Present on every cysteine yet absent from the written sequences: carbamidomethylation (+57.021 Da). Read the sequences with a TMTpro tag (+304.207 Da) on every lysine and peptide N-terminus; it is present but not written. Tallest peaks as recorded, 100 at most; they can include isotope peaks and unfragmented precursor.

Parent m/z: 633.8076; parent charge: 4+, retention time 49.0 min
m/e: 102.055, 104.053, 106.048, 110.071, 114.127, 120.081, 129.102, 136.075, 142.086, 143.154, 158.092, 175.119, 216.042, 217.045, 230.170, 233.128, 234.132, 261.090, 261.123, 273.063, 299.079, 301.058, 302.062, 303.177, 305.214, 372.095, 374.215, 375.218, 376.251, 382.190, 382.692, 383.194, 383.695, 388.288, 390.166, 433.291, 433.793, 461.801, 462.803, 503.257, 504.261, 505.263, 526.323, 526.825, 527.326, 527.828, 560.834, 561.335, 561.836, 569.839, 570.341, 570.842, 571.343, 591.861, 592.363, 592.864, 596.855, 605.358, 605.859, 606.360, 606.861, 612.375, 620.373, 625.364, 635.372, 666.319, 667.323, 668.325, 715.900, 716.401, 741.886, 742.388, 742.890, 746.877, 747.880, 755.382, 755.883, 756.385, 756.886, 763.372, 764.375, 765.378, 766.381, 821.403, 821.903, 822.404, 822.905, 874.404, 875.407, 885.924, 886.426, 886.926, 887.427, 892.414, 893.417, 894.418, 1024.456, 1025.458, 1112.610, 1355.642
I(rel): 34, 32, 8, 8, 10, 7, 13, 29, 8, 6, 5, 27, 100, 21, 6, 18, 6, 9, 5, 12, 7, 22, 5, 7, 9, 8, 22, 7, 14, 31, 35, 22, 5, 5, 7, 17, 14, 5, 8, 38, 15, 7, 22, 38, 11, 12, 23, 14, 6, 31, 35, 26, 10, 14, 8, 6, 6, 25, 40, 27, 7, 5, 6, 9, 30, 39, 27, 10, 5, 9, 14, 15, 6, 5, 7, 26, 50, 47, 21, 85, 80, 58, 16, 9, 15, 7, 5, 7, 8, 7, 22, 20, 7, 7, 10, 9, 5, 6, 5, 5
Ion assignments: y1 +R 175.12; y2 +Q 303.18; y3 +A 374.22; y4 +E 503.26; y5 +Y 666.32; y6 +P 763.37; y6 2+ 382.19; y7 +E 892.41; b1 +A 376.25; b3 2+ +GK 433.29; b4 2+ +G 461.80; b5 2+ +E 526.32; b6 2+ +S 569.84; b7 2+ +A 605.36; b9 2+ +GY(+79.97) 755.38; y1-NH3 158.09; y7-H2O 874.40; b6-H2O 2+ 560.83; b9-NH3 2+ 746.88; int. PY-CO 233.13; int. ME 261.09; int. PY 261.12; int. GY(+79.97)-CO 273.06; int. GY(+79.97) 301.06; int. AGY(+79.97) 372.10; int. EPY 390.17; imm(E) 102.06; imm(M) 104.05; imm(Y) 136.08; imm(Y(ph)) 216.04; tag ion 305.21; imm(Y(ph)) iso1 217.05; int. PY-CO iso1 234.13; int. GY(+79.97) iso1 302.06; y3 iso1 375.22; b3 2+ iso1 433.79; y4 iso1 504.26; y4 iso2 505.26; b6-H2O 2+ iso1 561.34; b6-H2O 2+ iso2 561.84; b6 2+ iso1 570.34; b6 2+ iso2 570.84; b6 2+ iso3 571.34; y5 iso1 667.32; y5 iso2 668.33; y6 iso1 764.38; y6 iso2 765.38; y6 iso3 766.38
Proposed sequence: AGKGESAGY(+79.97)MEPYEAQR - very strong, 98%
Modified residues: phosphorylation on Y9 | Calculated mass: 2531.2013 Da | Intensity explained: 61% | Backbone bonds with an ion: 14 of 16 | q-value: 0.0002 | Species: Homo sapiens | Neutral mass: 2531.201 Da

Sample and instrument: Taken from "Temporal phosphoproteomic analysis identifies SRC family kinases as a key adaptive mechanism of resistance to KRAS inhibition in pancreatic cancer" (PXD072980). Source species: Homo sapiens. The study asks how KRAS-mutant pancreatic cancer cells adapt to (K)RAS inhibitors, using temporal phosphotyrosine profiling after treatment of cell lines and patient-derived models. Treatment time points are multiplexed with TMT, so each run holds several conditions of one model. Experimental condition: material: pancreatic cancer cells. Digestion was done with trypsin. Precursors were fragmented using HCD; instrument: Orbitrap Exploris 480.